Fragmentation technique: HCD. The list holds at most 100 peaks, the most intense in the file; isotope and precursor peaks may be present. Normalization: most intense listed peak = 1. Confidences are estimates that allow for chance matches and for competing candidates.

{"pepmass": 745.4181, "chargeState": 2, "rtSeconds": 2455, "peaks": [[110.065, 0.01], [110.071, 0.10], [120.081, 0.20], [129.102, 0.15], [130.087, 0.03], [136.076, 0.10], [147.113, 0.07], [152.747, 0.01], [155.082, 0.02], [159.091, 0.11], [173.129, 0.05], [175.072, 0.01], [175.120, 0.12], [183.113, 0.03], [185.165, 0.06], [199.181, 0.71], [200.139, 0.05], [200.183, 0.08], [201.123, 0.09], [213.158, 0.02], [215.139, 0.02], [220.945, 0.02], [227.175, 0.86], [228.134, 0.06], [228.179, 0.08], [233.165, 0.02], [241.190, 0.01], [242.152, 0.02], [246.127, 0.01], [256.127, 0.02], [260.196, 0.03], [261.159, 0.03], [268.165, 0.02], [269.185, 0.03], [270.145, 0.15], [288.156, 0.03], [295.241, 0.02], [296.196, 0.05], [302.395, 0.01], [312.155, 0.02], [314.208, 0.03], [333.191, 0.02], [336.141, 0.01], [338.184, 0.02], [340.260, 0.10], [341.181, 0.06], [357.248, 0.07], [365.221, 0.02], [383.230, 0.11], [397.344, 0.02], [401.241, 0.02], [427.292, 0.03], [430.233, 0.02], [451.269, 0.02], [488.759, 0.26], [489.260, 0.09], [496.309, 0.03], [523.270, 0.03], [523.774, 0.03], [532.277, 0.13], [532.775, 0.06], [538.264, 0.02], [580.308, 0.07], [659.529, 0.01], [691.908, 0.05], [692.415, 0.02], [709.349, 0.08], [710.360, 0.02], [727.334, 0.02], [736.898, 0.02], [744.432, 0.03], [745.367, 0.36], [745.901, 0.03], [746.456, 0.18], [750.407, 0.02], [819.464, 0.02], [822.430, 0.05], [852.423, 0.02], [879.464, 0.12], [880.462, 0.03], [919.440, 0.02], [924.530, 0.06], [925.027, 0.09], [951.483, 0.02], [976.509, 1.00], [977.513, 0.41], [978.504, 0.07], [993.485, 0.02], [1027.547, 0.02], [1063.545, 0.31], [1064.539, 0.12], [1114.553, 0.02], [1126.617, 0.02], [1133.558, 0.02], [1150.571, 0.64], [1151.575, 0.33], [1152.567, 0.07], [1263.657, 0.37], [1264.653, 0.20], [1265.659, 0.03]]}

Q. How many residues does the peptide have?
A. The peptide is 13 residues long.

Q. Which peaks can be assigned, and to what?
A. 175.120 = y1, 338.184 = y2, 451.269 = y3, 580.308 = y4, 709.349 = y5, 822.430 = y6, 879.464 = y7, 976.509 = y8, 488.759 = y8^2, 1063.545 = y9, 532.277 = y9^2, 1150.571 = y10, 1263.657 = y11, 227.175 = b2, 340.260 = b3, 427.292 = b4, 523.270 = y9-18^2, 1133.558 = y10-17, 496.309 = b5-18, 199.181 = a2, 736.898 = p-17^2, 155.082 = internal PG, 173.129 = internal LS-28, 175.072 = internal SS, 183.113 = internal LS-18, 201.123 = internal LS, 268.165 = internal PGL, 270.145 = internal LSS-18, 288.156 = internal LSS, 296.196 = internal LLS-18, 314.208 = internal LLS, 401.241 = internal LLSS, 136.076 = immonium Y, 200.183 = a2 M+1, 228.179 = b2 M+1, 489.260 = y8^2 M+1, 523.774 = y9-18^2 M+1, 532.775 = y9^2 M+1, 880.462 = y7 M+1, 977.513 = y8 M+1, 1064.539 = y9 M+1, 1151.575 = y10 M+1, 1264.653 = y11 M+1, 1265.659 = y11 M+2

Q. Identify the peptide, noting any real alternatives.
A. LLLSSPGLEELYR (confidence 99%)

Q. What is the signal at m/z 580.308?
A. The annotation at m/z 580.308 is y4, which stands for the last 4 residues (ELYR), charge 1+.

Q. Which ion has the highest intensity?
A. The ion at m/z 976.509 is y8, corresponding to the last 8 residues (PGLEELYR), charge 1+.

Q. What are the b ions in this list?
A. b2, b3 and b4.